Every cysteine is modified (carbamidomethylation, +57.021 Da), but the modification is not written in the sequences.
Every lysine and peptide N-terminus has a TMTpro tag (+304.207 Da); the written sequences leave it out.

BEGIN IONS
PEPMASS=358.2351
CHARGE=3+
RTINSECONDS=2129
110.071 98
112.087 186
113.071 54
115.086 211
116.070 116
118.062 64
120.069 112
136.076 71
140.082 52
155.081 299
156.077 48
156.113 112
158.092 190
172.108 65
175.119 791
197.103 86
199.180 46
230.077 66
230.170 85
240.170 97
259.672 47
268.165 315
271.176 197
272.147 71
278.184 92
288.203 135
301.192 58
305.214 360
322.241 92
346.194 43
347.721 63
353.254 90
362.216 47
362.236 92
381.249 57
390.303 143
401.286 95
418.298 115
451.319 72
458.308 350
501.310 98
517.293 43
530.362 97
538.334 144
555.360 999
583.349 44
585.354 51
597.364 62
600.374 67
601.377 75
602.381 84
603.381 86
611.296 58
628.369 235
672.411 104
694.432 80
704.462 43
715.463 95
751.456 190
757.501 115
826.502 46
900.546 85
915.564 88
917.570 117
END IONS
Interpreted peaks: 175.119 y1 +R, 288.203 y2 +I, 401.286 y3 +I, 458.308 y4 +G, 555.360 y5 +P, 278.184 y5++, 362.236 b1 +G, 259.672 b2++ +R, 672.411 b4 +PG, 158.092 y1-NH3, 271.176 y2-NH3, 538.334 y5-NH3, 694.432 y6-NH3, 347.721 y6-NH3++, 501.310 b2-NH3, 155.081 PG internal, 268.165 PGI internal, 381.249 PGII internal, 112.087 Imm-R-NH3, 305.214 tag ion
Peptide: GRPGIIR
Estimated confidence: fairly confident, 95%
Molecular formula: C41[13C]7H86N14[15N]2O11
Share of listed intensity explained: 55%
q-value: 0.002
Measured neutral mass: 1071.683 Da
Order not fixed by the main ion series: none

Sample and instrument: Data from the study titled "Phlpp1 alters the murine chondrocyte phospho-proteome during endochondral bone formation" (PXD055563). The sample is from Mus musculus. The sample: material: chondrocytes; extract: total protein (unenriched); fraction: 04. Proteins were digested with trypsin. For these measurements the instrument was Orbitrap Fusion Lumos.